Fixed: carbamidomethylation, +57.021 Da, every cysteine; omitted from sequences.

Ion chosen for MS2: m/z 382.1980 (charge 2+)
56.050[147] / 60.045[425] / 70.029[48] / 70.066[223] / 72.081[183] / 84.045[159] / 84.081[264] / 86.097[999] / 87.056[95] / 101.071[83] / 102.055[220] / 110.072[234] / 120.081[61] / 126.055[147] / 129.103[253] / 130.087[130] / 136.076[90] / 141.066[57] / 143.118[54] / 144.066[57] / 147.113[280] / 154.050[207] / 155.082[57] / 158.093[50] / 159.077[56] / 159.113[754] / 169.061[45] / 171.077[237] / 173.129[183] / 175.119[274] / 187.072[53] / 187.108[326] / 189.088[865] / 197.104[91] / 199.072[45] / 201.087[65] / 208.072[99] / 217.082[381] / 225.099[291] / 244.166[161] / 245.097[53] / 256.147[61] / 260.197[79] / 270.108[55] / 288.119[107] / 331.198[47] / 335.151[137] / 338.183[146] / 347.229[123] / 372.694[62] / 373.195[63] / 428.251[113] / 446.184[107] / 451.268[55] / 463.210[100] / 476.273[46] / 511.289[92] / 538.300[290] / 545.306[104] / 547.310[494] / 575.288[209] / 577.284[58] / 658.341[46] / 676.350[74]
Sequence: SEAESLK
Reliability: 99%
Mods: none
Chemical formula: C31H54N8O14
Matched intensity: 46%
Bond coverage: 6 of 6
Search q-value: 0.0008
Protein: Guanine nucleotide-binding protein subunit beta-5 (Gnb5, P62881)
Taxon: Mus musculus
Measured neutral mass: 762.381 Da
Residues whose order the peaks leave open: none
Peaks accounted for: immonium L/I 86.097, a2 189.088, y5 547.310, a1 60.045, b2 217.082, y1 147.113, immonium K-NH3 84.081, y1-H2O 129.103, immonium E 102.055, immonium E-H2O 84.045, y1-NH3 130.087, y3 347.229, b3 288.119, y2 260.197, y6 676.350, prec-H2O++ 373.195, b3-H2O 270.108, y6-H2O 658.341, y4 476.273, b2-H2O 199.072

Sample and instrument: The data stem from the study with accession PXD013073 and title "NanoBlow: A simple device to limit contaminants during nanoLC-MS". Sample: Mus musculus. Recorded for this sample: material: brain tryptic digest; dose: 100 ng peptide injected. Proteolysis was carried out with trypsin. Instrument = Q Exactive; fragmentation = HCD.